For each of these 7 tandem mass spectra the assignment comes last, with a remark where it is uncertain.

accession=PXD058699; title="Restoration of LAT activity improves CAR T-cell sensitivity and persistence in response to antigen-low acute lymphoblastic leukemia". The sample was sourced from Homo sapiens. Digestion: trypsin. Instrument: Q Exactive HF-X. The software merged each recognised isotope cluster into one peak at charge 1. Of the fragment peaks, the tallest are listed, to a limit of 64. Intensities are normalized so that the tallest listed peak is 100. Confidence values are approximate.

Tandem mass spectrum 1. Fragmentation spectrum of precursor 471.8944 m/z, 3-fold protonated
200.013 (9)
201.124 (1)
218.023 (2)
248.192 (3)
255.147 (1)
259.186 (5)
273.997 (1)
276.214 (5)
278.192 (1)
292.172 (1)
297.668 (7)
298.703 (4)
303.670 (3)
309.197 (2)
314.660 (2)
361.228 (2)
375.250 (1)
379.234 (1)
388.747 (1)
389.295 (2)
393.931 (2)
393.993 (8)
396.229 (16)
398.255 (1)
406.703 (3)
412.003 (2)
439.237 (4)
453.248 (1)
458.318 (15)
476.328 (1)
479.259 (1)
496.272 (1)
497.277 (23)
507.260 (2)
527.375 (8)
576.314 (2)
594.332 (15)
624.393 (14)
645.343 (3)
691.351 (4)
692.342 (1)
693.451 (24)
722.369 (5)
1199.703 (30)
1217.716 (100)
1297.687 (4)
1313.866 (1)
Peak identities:
y2 +QR(+6): 309.197
y3 +S: 396.229
y4 +T: 497.277
y5 +P: 594.332
y5^2: 297.668
b2 +LR(+6): 276.214
b3 +L: 389.295
y2-NH3: 292.172
y4-H2O: 479.259
y5-H2O: 576.314
b2-NH3: 259.186
b4-H3PO4: 458.318
b5-H3PO4^2: 278.192
b6-H3PO4: 722.369
precursor-H3PO4^3: 439.237
Best candidate: LR(+6)LS(ph)PS(ph)PTSQR(+6)
Certainty: confident
Competing matches: nothing close

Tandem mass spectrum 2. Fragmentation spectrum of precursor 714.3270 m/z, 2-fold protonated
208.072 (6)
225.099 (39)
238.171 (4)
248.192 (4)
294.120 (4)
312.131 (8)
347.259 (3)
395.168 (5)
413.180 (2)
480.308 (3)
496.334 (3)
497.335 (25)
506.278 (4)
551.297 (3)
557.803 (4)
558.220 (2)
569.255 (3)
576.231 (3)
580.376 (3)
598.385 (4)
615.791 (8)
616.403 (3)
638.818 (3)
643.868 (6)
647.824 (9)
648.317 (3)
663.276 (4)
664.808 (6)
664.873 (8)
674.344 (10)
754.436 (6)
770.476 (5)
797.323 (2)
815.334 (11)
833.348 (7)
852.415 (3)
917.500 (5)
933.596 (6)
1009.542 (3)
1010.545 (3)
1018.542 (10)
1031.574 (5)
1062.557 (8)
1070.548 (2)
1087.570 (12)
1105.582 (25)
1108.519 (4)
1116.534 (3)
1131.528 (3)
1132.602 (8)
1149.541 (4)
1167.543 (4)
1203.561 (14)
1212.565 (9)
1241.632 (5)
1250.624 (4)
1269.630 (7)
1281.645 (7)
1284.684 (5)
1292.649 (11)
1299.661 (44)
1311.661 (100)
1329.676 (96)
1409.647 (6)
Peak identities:
y4: 497.335
y7 +SST(ph): 852.415
y9 +TY: 1116.534
y10 +S: 1203.561
b2 +SH: 225.099
b3 +S: 312.131
b4 +T: 413.180
b6 +YS: 663.276
y4-NH3: 480.308
y5-H3PO4: 580.376
y7-H3PO4: 754.436
y8-H3PO4: 917.500
y9-H3PO4: 1018.542
y10-H3PO4: 1105.582
b3-H2O: 294.120
b4-H2O: 395.168
b8-H3PO4: 833.348
b11-H3PO4: 1149.541
Best candidate: SHSTYSST(ph)PGR(+6)R(+6)
Certainty: tentative
Competing matches: SHSTYSS(ph)TPGR(+6)R(+6) [tentative]
Same sequence; the site is what is uncertain.

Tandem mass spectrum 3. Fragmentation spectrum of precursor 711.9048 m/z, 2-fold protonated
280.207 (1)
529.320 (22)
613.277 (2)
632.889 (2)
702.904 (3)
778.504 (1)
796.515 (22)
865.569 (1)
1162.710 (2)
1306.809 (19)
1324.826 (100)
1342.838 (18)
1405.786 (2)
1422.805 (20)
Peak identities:
y5: 529.320
y11-H3PO4: 1162.710
b7-H3PO4: 796.515
precursor-H2O^2: 702.904
precursor: 1422.805
Best candidate: R(+6)PILQLS(ph)PPGPR(+6)
Certainty: tentative
Competing matches: nothing close

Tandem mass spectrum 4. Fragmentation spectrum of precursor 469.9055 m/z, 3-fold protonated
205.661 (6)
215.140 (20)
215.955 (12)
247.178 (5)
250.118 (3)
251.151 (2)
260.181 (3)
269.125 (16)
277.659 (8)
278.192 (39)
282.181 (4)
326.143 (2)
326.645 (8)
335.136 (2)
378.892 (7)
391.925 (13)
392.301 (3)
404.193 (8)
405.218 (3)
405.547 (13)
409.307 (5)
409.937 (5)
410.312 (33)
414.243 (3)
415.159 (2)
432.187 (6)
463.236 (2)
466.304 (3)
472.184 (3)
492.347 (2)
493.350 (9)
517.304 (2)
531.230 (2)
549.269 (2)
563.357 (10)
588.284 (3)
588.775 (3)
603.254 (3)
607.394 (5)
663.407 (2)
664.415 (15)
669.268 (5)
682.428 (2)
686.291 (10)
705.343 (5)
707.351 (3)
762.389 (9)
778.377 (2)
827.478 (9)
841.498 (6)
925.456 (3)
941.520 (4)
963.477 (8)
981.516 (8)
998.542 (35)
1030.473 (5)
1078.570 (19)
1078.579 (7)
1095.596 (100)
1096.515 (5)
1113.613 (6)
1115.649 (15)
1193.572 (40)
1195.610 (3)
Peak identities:
y3 +PR(+6)K(+4): 410.312
y3^2: 205.661
y6 +GNT(ph): 762.389
y7 +Y: 925.456
y7^2: 463.236
y9 +GN: 1096.515
y10 +P: 1193.572
b2 +IT: 215.140
y3-H2O: 392.301
y4-H3PO4: 493.350
y4-H3PO4^2: 247.178
y5-H3PO4: 607.394
y6-H3PO4: 664.415
y7-H3PO4: 827.478
y7-H3PO4^2: 414.243
y8-H3PO4: 941.520
y9-H3PO4: 998.542
y10-H3PO4: 1095.596
y10-H2O^2: 588.284
y10-NH3^2: 588.775
internal-PR(+6): 260.181
internal-PGN: 269.125
internal-GNY: 335.136
internal-PGNY: 432.187
internal-PGNYGN: 603.254
Best candidate: ITPGNYGNT(ph)PR(+6)K(+4)
Certainty: confident
Competing matches: nothing close

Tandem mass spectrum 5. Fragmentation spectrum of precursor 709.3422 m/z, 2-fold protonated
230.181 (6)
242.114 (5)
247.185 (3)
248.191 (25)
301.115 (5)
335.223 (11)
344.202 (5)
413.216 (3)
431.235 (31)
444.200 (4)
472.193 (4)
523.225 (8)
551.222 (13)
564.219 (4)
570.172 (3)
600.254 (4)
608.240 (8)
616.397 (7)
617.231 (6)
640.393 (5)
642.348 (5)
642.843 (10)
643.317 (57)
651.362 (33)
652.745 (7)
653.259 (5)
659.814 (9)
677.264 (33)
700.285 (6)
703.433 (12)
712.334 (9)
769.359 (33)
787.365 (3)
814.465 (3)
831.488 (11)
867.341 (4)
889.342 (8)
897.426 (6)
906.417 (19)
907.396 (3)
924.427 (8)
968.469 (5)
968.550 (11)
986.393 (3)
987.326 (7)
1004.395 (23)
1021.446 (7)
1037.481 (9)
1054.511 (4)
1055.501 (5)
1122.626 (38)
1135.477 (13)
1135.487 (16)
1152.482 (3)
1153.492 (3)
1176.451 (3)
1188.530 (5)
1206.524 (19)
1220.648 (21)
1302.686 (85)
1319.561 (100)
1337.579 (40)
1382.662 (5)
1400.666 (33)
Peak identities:
y2 +PK(+4): 248.191
y3 +S: 335.223
y6 +PLA: 616.397
y7 +S: 703.433
y8 +Q: 831.488
y9 +H: 968.550
y11 +PG: 1122.626
y2-H2O: 230.181
y8-NH3: 814.465
b5-NH3: 570.172
b11-H2O: 1152.482
b11-H2O 13C: 1153.492
Best candidate: QS(ph)PGHQSPLASPK(+4)
Certainty: fairly confident
Competing matches: nothing close

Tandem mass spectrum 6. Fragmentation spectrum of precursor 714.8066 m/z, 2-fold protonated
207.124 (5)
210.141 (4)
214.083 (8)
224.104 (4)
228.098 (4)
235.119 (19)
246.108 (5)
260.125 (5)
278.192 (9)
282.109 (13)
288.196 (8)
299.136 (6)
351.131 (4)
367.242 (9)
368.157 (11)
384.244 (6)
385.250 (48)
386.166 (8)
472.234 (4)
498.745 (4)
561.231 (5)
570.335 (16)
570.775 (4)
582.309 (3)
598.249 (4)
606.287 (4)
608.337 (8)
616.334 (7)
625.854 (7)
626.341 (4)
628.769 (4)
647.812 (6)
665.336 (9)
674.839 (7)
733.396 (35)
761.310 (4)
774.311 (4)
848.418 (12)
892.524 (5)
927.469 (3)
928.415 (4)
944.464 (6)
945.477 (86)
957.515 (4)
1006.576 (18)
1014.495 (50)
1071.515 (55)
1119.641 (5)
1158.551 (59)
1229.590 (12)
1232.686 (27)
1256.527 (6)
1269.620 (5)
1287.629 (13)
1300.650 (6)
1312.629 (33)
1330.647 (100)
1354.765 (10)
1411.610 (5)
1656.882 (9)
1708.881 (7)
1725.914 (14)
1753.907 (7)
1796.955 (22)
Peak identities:
y2 +HK(+4): 288.196
y3 +P: 385.250
y5 +GQ: 570.335
y6 +Y: 733.396
y7 +D: 848.418
y8 +P: 945.477
y11 +SGS(ph): 1256.527
y11^2: 628.769
b3 +TAS: 260.125
y3-H2O: 367.242
y8-H2O: 927.469
y9-H3PO4: 1014.495
y10-H3PO4: 1071.515
y11-H3PO4: 1158.551
y12-H3PO4: 1229.590
b4-H2O: 299.136
b5-H3PO4: 386.166
b7-H3PO4: 598.249
b8-H3PO4: 761.310
internal-PH-CO: 207.124
internal-PH: 235.119
internal-PDYGQ: 561.231
Best candidate: TASGS(ph)PDYGQPHK(+4)
Certainty: confident
Competing matches: nothing close

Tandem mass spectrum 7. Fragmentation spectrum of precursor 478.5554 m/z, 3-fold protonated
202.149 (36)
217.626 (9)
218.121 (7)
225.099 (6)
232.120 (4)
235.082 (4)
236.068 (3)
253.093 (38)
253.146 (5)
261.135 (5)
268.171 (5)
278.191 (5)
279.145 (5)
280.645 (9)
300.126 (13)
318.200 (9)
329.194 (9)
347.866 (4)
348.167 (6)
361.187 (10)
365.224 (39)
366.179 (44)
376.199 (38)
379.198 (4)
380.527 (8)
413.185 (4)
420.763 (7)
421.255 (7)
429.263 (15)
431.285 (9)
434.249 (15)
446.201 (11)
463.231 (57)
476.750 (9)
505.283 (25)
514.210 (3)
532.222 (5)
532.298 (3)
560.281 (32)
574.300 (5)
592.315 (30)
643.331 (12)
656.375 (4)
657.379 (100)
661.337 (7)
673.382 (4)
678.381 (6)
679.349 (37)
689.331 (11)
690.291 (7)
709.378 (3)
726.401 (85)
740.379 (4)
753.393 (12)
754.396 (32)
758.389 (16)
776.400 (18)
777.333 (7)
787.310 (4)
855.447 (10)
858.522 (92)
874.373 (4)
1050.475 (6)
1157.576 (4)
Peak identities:
y2 +SR(+6): 268.171
y3 +P: 365.224
y4 +S(ph): 532.222
y6 +SA: 690.291
y7 +S: 777.333
y8 +P: 874.373
b2 +DH: 253.093
b3 +L: 366.179
b4 +P: 463.231
b4^2: 232.120
b5 +P: 560.281
b5^2: 280.645
y4-H3PO4: 434.249
y4-H2O: 514.210
y4-H3PO4^2: 217.626
y5-H3PO4: 505.283
y5-H3PO4^2: 253.146
y6-H3PO4: 592.315
y7-H3PO4: 679.349
y8-H3PO4: 776.400
y10-H2O: 1050.475
b2-H2O: 235.082
b3-H2O: 348.167
a2: 225.099
internal-PPPS: 379.198
Best candidate: DHLPPPSSAS(ph)PSR(+6)
Certainty: confident
Competing matches: nothing close